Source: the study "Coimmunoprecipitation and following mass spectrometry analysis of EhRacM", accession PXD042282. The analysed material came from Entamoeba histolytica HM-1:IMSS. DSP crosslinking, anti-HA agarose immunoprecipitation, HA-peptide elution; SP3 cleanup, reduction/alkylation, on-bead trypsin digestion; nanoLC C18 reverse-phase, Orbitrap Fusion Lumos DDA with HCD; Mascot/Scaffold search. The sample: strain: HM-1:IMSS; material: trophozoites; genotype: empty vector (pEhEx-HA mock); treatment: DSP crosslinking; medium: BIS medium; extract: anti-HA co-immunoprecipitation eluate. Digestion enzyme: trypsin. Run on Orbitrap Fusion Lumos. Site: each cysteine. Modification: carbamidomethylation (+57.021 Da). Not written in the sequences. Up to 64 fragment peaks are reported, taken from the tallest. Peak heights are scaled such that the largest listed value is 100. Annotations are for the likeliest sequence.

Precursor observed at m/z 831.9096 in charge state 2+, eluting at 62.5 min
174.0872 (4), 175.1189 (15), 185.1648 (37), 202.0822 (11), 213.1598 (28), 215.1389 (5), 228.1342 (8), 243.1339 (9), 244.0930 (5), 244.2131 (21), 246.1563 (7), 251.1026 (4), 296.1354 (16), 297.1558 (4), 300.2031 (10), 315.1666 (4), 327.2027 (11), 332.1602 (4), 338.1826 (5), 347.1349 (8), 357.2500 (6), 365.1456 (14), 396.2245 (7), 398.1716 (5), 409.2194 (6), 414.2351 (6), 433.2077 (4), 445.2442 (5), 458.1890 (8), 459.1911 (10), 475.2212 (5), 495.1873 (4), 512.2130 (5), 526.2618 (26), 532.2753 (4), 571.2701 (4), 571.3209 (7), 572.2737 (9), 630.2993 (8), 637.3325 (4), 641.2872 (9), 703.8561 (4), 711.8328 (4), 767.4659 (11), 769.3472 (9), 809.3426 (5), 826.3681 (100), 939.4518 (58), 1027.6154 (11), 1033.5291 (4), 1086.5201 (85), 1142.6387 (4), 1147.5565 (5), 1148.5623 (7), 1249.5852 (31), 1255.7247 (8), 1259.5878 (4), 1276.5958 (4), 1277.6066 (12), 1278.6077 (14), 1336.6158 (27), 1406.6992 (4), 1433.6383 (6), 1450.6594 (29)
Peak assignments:
- 175.12: y1 +R
- 338.18: y2 +Y
- 526.26: y4 +ST
- 641.29: y5 +D
- 769.35: y6 +Q
- 826.37: y7 +G
- 939.45: y8 +I
- 1086.52: y9 +F
- 1249.59: y10 +Y
- 1336.62: y11 +S
- 1450.66: y12 +N
- 213.16: b2 +VL
- 327.20: b3 +N
- 414.24: b4 +S
- 809.34: y7-NH3
- 1433.64: y12-NH3
- 396.22: b4-H2O
- 185.16: a2
- 174.09: internal NS-CO
- 202.08: internal NS
- 228.13: internal LN
- 244.09: internal QD
- 251.10: internal SY
- 297.16: internal LNS-H2O
- 315.17: internal LNS
- 347.13: internal NSY-H2O
- 365.15: internal NSY
- 398.17: internal SYF
- 512.21: internal NSYF
Putative peptide: VLNSYFIGQDSTYR (0.99)
Chemical formula: C75H111N19O24; Calculated monoisotopic mass: 1661.8049 Da; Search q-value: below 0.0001; Neutral mass: 1661.805 Da; Stretches of unproven order: V1-L2, S11-T12
Probable co-eluting peptide: SAHILDPNVTLGTVVK [z=2] - b3 296.14, b4 409.22, b6 637.33, y10 1027.62, y11 1142.64, y12 1255.72